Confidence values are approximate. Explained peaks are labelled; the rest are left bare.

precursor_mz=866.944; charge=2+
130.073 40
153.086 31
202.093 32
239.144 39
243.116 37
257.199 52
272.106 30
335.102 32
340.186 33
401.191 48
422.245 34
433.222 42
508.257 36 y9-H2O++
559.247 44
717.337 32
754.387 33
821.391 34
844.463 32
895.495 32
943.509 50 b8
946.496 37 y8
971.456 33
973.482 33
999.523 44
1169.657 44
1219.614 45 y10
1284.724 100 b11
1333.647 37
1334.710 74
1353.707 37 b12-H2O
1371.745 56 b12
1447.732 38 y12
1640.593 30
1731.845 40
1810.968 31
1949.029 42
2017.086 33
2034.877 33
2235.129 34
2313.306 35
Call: LATIDWSRILDSVED (prob. 99%)
Mods: none
Formula: C76H121N19O27
Monoisotopic mass: 1731.8679 Da
Explained intensity: 25%
Bonds covered: 6 of 14
From protein: Insulin receptor (INSR, P06213)
Protein's organism: Homo sapiens
Measured neutral mass: 1731.873 Da
Order not shown by the fragments: L1-T3, I4-D5, W6-S7, I9-D11, V13-D15

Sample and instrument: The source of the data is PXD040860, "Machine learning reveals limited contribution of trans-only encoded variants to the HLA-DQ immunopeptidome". Species of origin: Homo sapiens. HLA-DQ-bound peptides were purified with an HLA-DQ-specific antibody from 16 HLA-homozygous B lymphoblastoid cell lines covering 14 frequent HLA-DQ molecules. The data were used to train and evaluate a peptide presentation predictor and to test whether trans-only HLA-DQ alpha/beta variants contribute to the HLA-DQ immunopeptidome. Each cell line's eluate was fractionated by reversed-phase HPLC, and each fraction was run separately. Undigested sample; no protease applied. The data come from TripleTOF 5600.